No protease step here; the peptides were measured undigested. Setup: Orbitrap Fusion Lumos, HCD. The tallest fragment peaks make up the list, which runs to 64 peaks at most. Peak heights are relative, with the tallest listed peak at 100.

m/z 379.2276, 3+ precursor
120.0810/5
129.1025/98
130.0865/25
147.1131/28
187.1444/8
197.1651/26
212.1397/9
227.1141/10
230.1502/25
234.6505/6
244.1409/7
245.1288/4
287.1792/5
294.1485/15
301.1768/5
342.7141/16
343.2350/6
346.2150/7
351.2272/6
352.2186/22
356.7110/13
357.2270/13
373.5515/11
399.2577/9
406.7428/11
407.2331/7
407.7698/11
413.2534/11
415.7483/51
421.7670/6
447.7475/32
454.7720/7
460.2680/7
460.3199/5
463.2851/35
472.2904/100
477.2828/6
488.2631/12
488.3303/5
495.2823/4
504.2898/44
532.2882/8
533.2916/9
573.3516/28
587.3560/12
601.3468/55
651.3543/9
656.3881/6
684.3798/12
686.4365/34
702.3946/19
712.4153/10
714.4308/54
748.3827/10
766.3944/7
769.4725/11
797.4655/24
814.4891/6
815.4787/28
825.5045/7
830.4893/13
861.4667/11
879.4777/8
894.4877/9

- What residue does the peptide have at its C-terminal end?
  Lysine (K)

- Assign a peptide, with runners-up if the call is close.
  KISRPFLM(+15.99)K, probability 99%

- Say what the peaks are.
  {"y1": 147.1131, "y2": 294.1485, "y3": 407.2331, "y5": 651.3543, "y7": 894.4877, "y7^2+": 447.7475, "y8^2+": 504.2898, "b7^2+": 421.7670, "b8^2+": 495.2823, "y1-H2O": 129.1025, "y1-NH3": 130.0865, "y2-CH4SO": 230.1502, "y3-CH4SO": 343.2350, "y5-CH4SO": 587.3560, "y7-CH4SO": 830.4893, "y7-CH4SO^2+": 415.7483, "y8-CH4SO^2+": 472.2904, "b4-NH3^2+": 234.6505, "b6-NH3": 712.4153, "b6-NH3^2+": 356.7110, "b7-NH3": 825.5045, "b7-NH3^2+": 413.2534, "p-NH3^3+": 373.5515, "int ISR": 357.2270, "int SRPF": 488.2631, "imm(F)": 120.0810}

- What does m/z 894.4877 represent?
  Peak m/z 894.4877 -> y7: the last 7 residues (SRPFLMK), charge 1+.

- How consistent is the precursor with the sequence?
  By calculation the m/z is 379.2267, which means an error of +2.3 ppm.

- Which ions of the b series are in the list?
  b7 and b8.